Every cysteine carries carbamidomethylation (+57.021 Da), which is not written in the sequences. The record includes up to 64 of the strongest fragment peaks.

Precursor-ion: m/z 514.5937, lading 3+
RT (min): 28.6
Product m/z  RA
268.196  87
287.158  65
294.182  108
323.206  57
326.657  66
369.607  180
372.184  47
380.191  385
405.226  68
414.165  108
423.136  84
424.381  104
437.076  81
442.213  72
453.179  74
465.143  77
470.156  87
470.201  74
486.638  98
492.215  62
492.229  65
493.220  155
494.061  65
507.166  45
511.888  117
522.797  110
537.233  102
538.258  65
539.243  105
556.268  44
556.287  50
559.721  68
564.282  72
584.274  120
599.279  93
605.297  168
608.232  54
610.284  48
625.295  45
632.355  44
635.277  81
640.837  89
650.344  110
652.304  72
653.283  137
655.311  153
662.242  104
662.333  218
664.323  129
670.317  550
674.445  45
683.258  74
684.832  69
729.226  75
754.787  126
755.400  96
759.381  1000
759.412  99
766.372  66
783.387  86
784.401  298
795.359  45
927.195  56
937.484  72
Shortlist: {"KAPDGSNLPGLMDAR": "probable"}
Theoretical neutral mass: 1540.7668 Da; Mass error: -4.9 ppm; Explained intensity: 43%; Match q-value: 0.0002; Taxon: Caulobacter vibrioides; Residues the ladder does not order: K1-S6, M12-R15
Fragment matches: y4 = 492.23 | y5 = 605.30 | y6 = 662.33 | y7 = 759.38 | y7++ = 380.19 | b6 = 556.27 | b7 = 670.32 | b8 = 783.39 | b10 = 937.48 | b6-H2O = 538.26 | b6-NH3 = 539.24 | b7-H2O = 652.30 | b7-NH3 = 653.28 | b7-H2O++ = 326.66 | b8-NH3 = 766.37 | a8 = 755.40

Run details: Organism: Caulobacter vibrioides NA1000. The digestion used trypsin. Instrument of acquisition: timsTOF Pro.